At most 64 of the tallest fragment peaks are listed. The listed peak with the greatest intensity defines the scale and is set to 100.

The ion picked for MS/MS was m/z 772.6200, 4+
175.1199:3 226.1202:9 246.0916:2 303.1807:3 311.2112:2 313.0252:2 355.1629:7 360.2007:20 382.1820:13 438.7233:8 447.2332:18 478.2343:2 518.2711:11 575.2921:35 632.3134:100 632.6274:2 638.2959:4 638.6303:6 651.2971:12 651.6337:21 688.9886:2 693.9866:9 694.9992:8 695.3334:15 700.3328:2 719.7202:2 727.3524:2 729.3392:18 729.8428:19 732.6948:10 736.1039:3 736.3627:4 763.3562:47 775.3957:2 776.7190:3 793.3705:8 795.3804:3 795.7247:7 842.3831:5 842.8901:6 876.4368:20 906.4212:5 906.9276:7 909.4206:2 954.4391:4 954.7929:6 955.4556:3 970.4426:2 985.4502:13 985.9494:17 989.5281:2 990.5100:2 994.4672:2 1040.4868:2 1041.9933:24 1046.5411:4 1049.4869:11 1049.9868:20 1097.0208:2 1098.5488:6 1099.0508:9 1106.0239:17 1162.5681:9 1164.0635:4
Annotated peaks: y1 +R (175.1199), y3 +GA (303.1807), y4 +G (360.2007), y5 +S (447.2332), y6 +A (518.2711), y7 +G (575.2921), y8 +G (632.3134), y9 +M (763.3562), y9(2+) (382.1820), y10 +L (876.4368), y10(2+) (438.7233), y11 +L (989.5281), y12 +G (1046.5411), y24(2+) (1164.0635), y25(3+) +G (795.3804), b3 +GAP (226.1202), b16(2+) (729.3392), b17(2+) +Q (793.3705), b19(2+) +PE (906.4212), b20(2+) +Q (970.4426), b22(2+) +TG (1049.4869), b23(2+) +L (1106.0239), b24(2+) +L (1162.5681), b22-18(2+) (1040.4868), b23-18(2+) (1097.0208), int. MGG (246.0916), int. EQP (355.1629), int. PPPGE (478.2343), b16(2+) M+1 (729.8428), b19(2+) M+1 (906.9276), b22(2+) M+1 (1049.9868)
Candidate: GAPPPGEPGLSHSGSEQPEQTGLLMGGASGGAR with an M+1 precursor
Estimated confidence: good, 85%
Modified residues: none
Formula: C128H204N40O47S
Calculated mass: 3085.4523 Da
Protein match: Basal cell adhesion molecule (BCAM, P50895)
Organism: Homo sapiens
Measured neutral mass: 3086.451 Da (M+1 peak)
Residues the ladder does not order: G1-P3, P4-P8, L10-E16, P18-E19, G31-A32

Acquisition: The sample is from Homo sapiens. Cleavage enzyme: trypsin. Ion dissociation was performed by HCD.